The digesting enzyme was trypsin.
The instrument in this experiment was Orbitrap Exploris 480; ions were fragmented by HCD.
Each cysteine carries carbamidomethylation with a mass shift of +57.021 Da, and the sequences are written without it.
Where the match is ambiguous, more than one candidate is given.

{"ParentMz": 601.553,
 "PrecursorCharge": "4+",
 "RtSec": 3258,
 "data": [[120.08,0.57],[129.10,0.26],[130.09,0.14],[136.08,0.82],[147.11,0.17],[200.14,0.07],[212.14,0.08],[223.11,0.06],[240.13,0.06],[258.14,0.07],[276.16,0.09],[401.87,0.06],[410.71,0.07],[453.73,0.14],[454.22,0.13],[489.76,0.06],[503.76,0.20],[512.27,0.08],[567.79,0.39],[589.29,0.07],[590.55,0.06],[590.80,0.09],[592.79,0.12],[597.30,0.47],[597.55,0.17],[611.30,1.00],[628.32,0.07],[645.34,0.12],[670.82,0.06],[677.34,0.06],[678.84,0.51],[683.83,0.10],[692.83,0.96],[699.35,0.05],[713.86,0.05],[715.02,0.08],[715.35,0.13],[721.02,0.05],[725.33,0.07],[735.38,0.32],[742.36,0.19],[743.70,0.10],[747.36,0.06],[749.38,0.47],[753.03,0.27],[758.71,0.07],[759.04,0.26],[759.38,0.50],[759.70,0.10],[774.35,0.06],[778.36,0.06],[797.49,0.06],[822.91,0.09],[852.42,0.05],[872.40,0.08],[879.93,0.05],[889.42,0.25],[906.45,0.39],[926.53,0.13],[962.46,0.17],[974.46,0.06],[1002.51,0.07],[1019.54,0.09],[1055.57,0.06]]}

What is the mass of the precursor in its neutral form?
Applying (m/z − 1.00728) × 4 yields 2402.183 Da.

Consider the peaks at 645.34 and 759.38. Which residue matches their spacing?
A difference of 114.04 is observed; it matches asparagine (N), residue mass 114.04.

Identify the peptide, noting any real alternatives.
TNRRYESVQSYLFNNRNNK
Est. probability: 99%
Alternative assignments: nothing close

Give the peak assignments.
611.30 b_10++; 692.83 b_11++; 136.08 Y immonium; 120.08 F immonium; 759.38 y_6; 597.30 prec-NH3++++; 749.38 b_12++; 906.45 y_7; 567.79 b_9++; 753.03 b_18+++; 129.10 y_1-H2O; 889.42 b_7-H2O; 503.76 b_8++; 742.36 y_6-NH3; 147.11 y_1; 597.55 prec-NH3++++ isotope; 130.09 y_1-NH3; 453.73 y_7++; 454.22 b_7++; 715.35 b_17+++ isotope; 645.34 y_5; 683.83 b_11-H2O++; 822.91 b_13++; 1019.54 y_8; 715.02 b_17+++; 628.32 y_5-NH3; 410.71 b_6++; 1002.51 y_8-NH3; 879.93 b_14++; 699.35 y_11++

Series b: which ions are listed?
b6, b7, b8, b9, b10, b11, b12, b13, b14, b17 and b18.

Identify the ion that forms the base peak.
The peak at m/z 611.30 is the ion b_10++, which here means the first 10 residues (TNRRYESVQS), charge 2+.

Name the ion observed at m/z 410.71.
At m/z 410.71: b_6++, corresponding to the first 6 residues (TNRRYE), charge 2+.